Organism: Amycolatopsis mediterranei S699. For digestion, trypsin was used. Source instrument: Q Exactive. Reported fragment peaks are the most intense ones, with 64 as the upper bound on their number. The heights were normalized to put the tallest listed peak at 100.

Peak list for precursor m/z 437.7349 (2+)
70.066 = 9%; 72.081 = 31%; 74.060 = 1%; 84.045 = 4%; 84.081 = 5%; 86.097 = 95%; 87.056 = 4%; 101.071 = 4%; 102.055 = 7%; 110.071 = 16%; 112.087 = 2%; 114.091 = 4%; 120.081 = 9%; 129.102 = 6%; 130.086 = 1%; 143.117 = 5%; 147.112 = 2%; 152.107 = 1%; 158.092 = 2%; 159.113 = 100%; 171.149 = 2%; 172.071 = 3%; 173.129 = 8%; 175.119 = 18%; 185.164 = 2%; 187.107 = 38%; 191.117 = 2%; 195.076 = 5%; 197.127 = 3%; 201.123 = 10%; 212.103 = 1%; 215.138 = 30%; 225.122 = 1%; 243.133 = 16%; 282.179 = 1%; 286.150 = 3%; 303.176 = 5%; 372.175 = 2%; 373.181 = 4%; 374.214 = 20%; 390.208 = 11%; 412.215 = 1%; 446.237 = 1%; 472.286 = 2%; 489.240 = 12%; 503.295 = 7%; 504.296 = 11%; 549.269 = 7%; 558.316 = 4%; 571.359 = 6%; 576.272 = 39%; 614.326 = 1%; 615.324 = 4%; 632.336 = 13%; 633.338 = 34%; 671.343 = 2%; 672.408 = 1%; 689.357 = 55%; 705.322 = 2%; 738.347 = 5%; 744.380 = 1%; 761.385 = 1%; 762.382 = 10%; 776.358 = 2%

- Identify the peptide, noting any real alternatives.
  LEELSGAR [0.99]

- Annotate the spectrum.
  175.119 y1 +R, 303.176 y3 +GA, 390.208 y4 +S, 503.295 y5 +L, 632.336 y6 +E, 761.385 y7 +E, 243.133 b2 +LE, 372.175 b3 +E, 158.092 y1-NH3, 286.150 y3-NH3, 373.181 y4-NH3, 614.326 y6-H2O, 225.122 b2-H2O, 215.138 a2, 84.045 Imm-E-H2O, 86.097 Imm-L/I, 102.055 Imm-E, 112.087 Imm-R-NH3

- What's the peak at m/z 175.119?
  The annotation at m/z 175.119 is y1, which stands for the last residue (R), charge 1+.